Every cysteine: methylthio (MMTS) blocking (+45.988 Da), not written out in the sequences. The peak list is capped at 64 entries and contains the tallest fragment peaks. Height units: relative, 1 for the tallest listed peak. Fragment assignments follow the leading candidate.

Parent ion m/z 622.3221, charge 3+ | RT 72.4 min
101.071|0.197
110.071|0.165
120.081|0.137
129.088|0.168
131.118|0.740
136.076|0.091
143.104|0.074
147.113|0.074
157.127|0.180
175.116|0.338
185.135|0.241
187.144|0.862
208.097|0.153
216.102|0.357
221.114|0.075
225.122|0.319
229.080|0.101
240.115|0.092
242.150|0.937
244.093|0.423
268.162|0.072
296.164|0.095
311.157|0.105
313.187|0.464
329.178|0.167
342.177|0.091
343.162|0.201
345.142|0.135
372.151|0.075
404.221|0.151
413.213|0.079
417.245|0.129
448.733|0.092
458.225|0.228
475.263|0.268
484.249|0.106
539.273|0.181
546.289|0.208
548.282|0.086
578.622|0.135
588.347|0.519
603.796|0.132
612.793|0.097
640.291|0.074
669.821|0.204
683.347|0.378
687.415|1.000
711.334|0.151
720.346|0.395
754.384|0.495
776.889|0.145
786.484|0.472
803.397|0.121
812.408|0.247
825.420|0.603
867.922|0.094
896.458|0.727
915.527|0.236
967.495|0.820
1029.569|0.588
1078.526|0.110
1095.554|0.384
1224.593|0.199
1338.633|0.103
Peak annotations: 101.07 = imm(Q), 110.07 = imm(H), 175.12 = y1, 225.12 = b2-NH3, 242.15 = b2, 244.09 = int. NE, 313.19 = b3, 342.18 = y5²⁺, 345.14 = int. TNE, 372.15 = int. NEQ, 413.21 = y7²⁺, 417.25 = y3, 448.73 = y8²⁺, 484.25 = y9²⁺, 539.27 = y10-H2O²⁺, 546.29 = y4, 548.28 = y10²⁺, 603.80 = y11-H2O²⁺, 669.82 = y12²⁺, 683.35 = y5, 720.35 = y13²⁺, 754.38 = y6, 776.89 = y14²⁺, 803.40 = y15-H2O²⁺, 812.41 = y15²⁺, 825.42 = y7, 867.92 = y16-NH3²⁺, 896.46 = y8, 967.50 = y9, 1078.53 = y10-NH3, 1095.55 = y10, 1224.59 = y11, 1338.63 = y12
Top hit: LQALTNEQAAAAHELER (0.99)
Theoretical neutral mass: 1863.9439 Da
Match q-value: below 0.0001
Organism: Gallus gallus
Neutral mass: 1863.944 Da
Order taken from the database: L1-Q2, L15-E16
Apparently also in the isolation window: TLNEVVIASAAR (2+), giving 458.23 = b4, 475.26 = y5, 588.35 = y6, 687.42 = y7, 786.48 = y8, 915.53 = y9, 1029.57 = y10

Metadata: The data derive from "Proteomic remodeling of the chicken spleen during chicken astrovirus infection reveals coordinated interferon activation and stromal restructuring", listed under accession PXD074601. The sample derives from Gallus gallus. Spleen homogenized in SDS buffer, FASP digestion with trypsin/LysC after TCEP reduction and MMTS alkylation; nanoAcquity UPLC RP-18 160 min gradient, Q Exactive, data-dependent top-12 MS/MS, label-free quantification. Conditions of this sample: strain: specific-pathogen-free White Leghorn; material: spleen; time: 4 days post-infection. The digestion used trypsin. Note that the instrument was Q Exactive.